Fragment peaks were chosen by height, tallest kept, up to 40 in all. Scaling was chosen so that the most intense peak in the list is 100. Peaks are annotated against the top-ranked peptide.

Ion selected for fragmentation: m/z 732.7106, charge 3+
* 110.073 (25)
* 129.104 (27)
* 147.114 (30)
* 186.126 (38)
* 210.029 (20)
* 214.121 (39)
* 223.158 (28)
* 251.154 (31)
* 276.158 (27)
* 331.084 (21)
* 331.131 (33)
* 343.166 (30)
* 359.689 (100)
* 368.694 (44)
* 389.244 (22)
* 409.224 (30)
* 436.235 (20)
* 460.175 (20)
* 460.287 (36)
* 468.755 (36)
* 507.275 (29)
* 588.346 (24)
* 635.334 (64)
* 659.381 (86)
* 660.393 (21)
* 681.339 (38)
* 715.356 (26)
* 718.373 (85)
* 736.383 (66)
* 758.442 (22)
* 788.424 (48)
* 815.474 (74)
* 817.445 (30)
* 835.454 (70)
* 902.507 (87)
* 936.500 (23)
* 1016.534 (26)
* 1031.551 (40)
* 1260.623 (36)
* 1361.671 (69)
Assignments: 147.114 (y1), 276.158 (y2), 389.244 (y3), 460.287 (y4), 588.346 (y5), 659.381 (y6), 815.474 (y8), 902.507 (y9), 1031.551 (y10), 1260.623 (y12), 1361.671 (y13), 681.339 (y13²⁺), 251.154 (b2), 436.235 (b4), 507.275 (b5), 635.334 (b6), 736.383 (b7), 368.694 (b7²⁺), 835.454 (b8), 936.500 (b9), 468.755 (b9²⁺), 129.104 (y1-H2O), 718.373 (b7-H2O), 359.689 (b7-H2O²⁺), 817.445 (b8-H2O), 409.224 (b8-H2O²⁺), 223.158 (a2), 331.131 (internal TNN[Deamidated]), 460.175 (internal TNN[Deamidated]E), 110.073 (H immonium)
Peptide call: HIANAQTVTNN[Deamidated]ESGVAQAIEK
Estimated confidence: 0.60
Also possible: HIANAQTVTN[Deamidated]NESGVAQAIEK (0.35)
Source protein: Cof-type HAD-IIB family hydrolase (KII88_08440, A0AB35G147); Protein positions: 247-267; Protein's organism: Leuconostoc gelidum; Measured neutral mass: 2195.110 Da

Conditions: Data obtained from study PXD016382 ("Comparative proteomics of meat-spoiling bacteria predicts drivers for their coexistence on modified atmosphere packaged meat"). Sample conditions: material: bacterial cells; medium: meat simulation medium; time: exponential growth phase. The proteins had been digested by trypsin. Mass spectrometer: Q Exactive HF-X. Fragmentation method: HCD.